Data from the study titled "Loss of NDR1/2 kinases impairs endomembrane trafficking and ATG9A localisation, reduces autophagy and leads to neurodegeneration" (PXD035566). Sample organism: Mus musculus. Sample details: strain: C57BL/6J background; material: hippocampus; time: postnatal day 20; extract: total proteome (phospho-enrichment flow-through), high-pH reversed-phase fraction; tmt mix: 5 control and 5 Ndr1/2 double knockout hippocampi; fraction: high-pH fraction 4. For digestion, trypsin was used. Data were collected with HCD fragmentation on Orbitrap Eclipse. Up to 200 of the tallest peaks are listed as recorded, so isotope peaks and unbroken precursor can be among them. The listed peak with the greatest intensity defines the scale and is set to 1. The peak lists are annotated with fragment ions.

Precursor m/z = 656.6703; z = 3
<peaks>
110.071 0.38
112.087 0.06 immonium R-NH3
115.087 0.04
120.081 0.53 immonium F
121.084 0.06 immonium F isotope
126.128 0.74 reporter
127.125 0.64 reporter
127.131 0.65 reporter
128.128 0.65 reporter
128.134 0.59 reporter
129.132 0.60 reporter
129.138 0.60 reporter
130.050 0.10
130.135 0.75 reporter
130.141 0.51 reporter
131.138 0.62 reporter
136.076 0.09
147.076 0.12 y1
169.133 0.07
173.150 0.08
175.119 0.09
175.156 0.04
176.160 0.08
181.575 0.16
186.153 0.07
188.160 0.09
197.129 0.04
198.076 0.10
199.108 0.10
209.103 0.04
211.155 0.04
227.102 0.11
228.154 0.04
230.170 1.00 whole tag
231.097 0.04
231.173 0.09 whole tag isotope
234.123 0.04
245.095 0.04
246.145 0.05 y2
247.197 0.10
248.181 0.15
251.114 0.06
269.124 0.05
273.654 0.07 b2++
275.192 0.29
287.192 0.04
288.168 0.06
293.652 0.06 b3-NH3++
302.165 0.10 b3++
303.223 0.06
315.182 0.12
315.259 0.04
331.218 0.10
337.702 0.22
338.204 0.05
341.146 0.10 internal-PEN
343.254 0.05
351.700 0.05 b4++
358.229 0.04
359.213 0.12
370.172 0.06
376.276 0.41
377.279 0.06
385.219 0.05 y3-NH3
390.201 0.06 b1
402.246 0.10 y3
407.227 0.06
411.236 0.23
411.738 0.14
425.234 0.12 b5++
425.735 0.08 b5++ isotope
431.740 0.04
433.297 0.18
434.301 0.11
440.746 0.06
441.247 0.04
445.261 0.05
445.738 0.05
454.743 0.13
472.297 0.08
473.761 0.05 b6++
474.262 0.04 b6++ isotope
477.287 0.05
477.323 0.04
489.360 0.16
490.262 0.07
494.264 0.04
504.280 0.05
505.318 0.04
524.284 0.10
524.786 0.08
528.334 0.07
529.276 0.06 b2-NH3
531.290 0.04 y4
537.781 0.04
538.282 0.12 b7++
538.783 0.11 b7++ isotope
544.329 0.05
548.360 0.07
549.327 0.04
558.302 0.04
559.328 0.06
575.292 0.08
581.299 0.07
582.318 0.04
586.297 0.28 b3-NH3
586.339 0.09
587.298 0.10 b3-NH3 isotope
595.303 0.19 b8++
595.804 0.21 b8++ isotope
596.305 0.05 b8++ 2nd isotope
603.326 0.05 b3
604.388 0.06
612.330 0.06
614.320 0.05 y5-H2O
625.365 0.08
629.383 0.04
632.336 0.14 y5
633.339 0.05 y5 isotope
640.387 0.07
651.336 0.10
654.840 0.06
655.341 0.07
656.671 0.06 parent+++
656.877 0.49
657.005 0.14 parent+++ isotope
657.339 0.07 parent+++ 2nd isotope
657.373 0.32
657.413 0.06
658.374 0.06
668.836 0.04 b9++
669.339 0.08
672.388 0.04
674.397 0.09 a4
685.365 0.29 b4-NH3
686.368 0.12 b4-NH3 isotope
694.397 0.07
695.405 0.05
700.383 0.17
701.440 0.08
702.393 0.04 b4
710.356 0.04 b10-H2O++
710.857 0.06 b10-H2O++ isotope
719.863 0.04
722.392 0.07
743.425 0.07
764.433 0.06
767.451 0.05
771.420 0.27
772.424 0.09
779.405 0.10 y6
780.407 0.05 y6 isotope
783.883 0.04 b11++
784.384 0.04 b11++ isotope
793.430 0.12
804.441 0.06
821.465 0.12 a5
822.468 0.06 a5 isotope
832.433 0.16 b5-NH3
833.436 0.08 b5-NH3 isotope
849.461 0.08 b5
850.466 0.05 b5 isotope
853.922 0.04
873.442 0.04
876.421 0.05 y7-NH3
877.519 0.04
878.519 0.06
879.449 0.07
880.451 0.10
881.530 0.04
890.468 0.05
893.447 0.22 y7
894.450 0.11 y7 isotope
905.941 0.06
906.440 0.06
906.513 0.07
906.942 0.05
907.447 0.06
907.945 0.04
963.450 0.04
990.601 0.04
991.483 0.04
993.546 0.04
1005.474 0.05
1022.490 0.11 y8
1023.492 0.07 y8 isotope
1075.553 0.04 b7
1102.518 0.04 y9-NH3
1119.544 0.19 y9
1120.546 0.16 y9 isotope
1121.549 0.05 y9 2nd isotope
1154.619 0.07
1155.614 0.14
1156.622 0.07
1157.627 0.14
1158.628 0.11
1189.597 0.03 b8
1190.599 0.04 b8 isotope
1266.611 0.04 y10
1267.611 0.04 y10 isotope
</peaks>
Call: (tmt)-C(cam)RGVFPENFTERVQ
Chance of being right: 99%
Modified residues: a TMT 6/10/11-plex tag on the N-terminus and carbamidomethylation on C1 | Chemical formula: C83[13C]4H135N24[15N]O25S | Mass error: +0.2 ppm | Intensity explained: 56% | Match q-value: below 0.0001 | Organism: Mus musculus | Precursor neutral mass: 1966.989 Da